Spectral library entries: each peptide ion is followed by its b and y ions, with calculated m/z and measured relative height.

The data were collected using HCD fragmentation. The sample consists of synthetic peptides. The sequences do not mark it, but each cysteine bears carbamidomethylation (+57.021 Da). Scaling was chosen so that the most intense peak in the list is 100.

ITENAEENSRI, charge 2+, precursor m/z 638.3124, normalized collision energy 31
215.139 36 b2
288.203 4 y2
375.235 12 y3
458.225 5 b4
489.278 31 y4
529.262 8 b5
572.765 6 b10²⁺
581.770 4 y10²⁺
618.321 52 y5
747.363 73 y6
818.400 72 y7
932.443 94 y8
1061.486 100 y9
1162.533 55 y10

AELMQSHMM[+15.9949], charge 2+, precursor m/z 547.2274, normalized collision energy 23
166.053 36 y1
201.087 98 b2
297.094 10 y2
314.171 54 b3
325.125 2 y5²⁺
390.646 7 y6²⁺
434.153 12 y3
445.212 10 b4
447.188 71 y7²⁺
511.709 7 y8²⁺
521.185 42 y4
573.270 7 b5
649.243 68 y5
660.302 2 b6
780.284 99 y6
893.368 100 y7
928.402 7 b8
1022.410 2 y8

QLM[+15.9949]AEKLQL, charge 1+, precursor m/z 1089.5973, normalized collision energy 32
242.150 56 b2
260.160 24 y2
389.185 41 b3
460.222 20 b4
501.340 100 y4
589.265 31 b5
630.382 30 y5
701.419 19 y6
717.360 28 b6
830.444 70 b7
848.455 19 y7
958.503 30 b8

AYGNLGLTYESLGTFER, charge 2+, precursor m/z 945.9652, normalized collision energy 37
175.119 83 y1
235.108 67 b2
292.129 29 b3
304.162 11 y2
406.172 22 b4
451.230 17 y3
519.256 12 b5
552.278 13 y4
576.278 9 b6
609.299 50 y5
722.383 20 y6
809.415 82 y7
938.458 45 y8
1101.521 65 y9
1202.569 100 y10
1315.653 28 y11
1372.674 99 y12
1485.758 15 y13
1599.801 3 y14
1656.823 6 y15

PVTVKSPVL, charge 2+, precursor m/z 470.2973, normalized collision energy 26
132.102 16 y1
197.128 54 b2
231.170 3 y2
298.176 11 b3
328.223 10 y3
355.216 21 b7²⁺
397.245 6 b4
404.750 34 b8²⁺
415.255 12 y4
525.340 5 b5
543.350 14 y5
612.372 17 b6
642.419 11 y6
709.424 2 b7
743.466 100 y7
808.493 21 b8
842.535 20 y8

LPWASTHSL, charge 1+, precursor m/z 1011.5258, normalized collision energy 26
356.193 43 y3
544.273 54 y5
615.310 73 y6
656.340 31 b6
793.399 82 b7
801.389 63 y7
880.431 100 b8
898.442 71 y8

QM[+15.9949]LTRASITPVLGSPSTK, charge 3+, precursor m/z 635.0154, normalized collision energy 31
147.113 17 y1
248.160 11 y2
276.101 7 b2
335.193 4 y3
345.195 3 y7²⁺
402.705 11 b7²⁺
432.245 48 y4
443.256 53 y9²⁺
459.247 7 b8²⁺
493.779 7 y10²⁺
509.771 9 b9²⁺
519.277 12 y5
558.298 12 b10²⁺
576.299 71 y6
607.832 3 b11²⁺
629.356 86 y13²⁺
689.383 100 y7
707.407 3 y14²⁺
757.930 4 y15²⁺
788.451 23 y8
804.403 11 b7
814.473 16 y16²⁺
885.504 100 y9
917.487 18 b8
986.552 9 y10
1018.535 27 b9
1214.656 4 b11

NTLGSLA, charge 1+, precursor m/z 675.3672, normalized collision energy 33
203.139 16 y2
216.098 100 b2
329.182 47 b3
347.193 5 y4
386.203 18 b4
460.277 13 y5
473.235 13 b5

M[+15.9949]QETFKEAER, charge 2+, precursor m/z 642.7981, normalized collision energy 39
175.119 76 y1
276.101 33 b2
304.162 11 y2
316.672 7 y5²⁺
375.199 62 y3
390.206 4 y6²⁺
405.144 17 b3
440.730 7 y7²⁺
504.241 81 y4
505.251 13 y8²⁺
506.192 1 b4
569.280 5 y9²⁺
632.336 70 y5
779.405 66 y6
880.452 100 y7
1009.495 98 y8
1137.553 17 y9

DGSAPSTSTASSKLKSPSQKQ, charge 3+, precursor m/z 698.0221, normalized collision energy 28
147.076 5 y1
173.056 6 b2
260.088 26 b3
275.171 3 y2
331.125 8 b4
587.315 5 y5
674.347 6 y6
695.388 2 y13²⁺
738.904 5 y14²⁺
789.428 6 y15²⁺
802.442 2 y7
832.944 11 y16²⁺
881.471 100 y17²⁺
915.526 2 y8
916.989 8 y18²⁺
960.505 3 y19²⁺

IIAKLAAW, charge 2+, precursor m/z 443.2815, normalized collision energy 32
205.097 42 y1
227.175 24 b2
276.134 26 y2
298.213 6 b3
347.171 3 y3
386.739 2 y7²⁺
426.307 17 b4
460.255 8 y4
539.392 3 b5
588.350 15 y5
610.429 8 b6
659.388 100 y6
681.466 9 b7
772.472 25 y7

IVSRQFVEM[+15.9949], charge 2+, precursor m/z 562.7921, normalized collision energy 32
166.053 100 y1
213.160 19 b2
292.679 2 b5²⁺
295.096 24 y2
366.214 3 b6²⁺
394.164 6 y3
456.293 14 b4
541.233 1 y4
584.352 14 b5
731.420 51 b6
825.392 3 y6
830.488 66 b7
912.424 62 y7
959.531 49 b8
1011.493 15 y8

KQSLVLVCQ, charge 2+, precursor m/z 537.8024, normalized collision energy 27
147.076 39 y1
257.161 2 b2
307.107 100 y2
335.218 2 b6²⁺
344.193 2 b3
384.753 5 b7²⁺
406.175 12 y3
457.277 4 b4
519.260 12 y4
556.345 27 b5
618.328 2 y5
669.429 31 b6
768.498 65 b7
928.528 21 b8

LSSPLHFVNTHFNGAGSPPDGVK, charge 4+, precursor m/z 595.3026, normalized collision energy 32
147.113 29 y1
201.123 35 b2
246.181 3 y2
258.145 2 y5²⁺
303.203 37 y3
306.671 41 y6²⁺
318.179 2 b6²⁺
350.187 2 y7²⁺
385.208 3 b4
418.230 4 y4
499.749 3 y11²⁺
515.282 43 y5
589.625 6 b17³⁺
612.335 100 y6
617.322 5 b11²⁺
621.976 7 b18³⁺
627.639 31 y18³⁺
641.812 7 y13²⁺
654.327 2 b19³⁺
665.334 4 y19³⁺
690.857 4 b12²⁺
692.336 18 y14²⁺
692.669 4 b20³⁺
697.685 38 y20³⁺
699.367 12 y7
726.696 42 y21³⁺
744.699 8 b22³⁺
747.878 5 b13²⁺
749.358 9 y15²⁺
755.706 57 y22³⁺
756.389 81 y8
776.389 11 b14²⁺
782.420 3 b7
798.892 19 y16²⁺
811.907 7 b15²⁺
827.426 13 y9
840.418 19 b16²⁺
872.426 31 y17²⁺
883.934 6 b17²⁺
884.447 30 y10
932.460 7 b18²⁺
940.956 25 y18²⁺
997.498 6 y19²⁺
998.490 38 y11
1046.024 3 y20²⁺
1145.559 17 y12
1282.617 2 y13